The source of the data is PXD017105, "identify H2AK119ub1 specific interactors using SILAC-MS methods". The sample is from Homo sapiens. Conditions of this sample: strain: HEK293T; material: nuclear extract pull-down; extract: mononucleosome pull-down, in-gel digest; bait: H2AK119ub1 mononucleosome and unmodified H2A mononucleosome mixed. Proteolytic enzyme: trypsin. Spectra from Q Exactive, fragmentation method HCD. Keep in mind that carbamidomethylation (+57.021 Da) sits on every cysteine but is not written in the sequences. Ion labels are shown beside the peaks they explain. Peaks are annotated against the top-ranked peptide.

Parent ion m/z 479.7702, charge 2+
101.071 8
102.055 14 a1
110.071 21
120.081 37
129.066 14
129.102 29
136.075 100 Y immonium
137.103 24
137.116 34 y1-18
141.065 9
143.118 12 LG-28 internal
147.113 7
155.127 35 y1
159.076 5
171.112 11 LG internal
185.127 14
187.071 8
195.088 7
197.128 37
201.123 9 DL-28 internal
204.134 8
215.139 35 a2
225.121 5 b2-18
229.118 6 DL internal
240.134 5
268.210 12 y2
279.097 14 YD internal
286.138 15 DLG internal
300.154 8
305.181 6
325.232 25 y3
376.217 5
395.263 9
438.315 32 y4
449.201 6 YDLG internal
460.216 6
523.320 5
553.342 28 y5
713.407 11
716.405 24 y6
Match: ELYDLGLK[+8.0142]
How sure: near certain, 99%
Modified residues: a heavy SILAC label on K8; Chemical formula: C38[13C]6H71N7[15N]2O14; Matched intensity: 60%; Bonds covered: 6 of 7; Neutral mass: 957.526 Da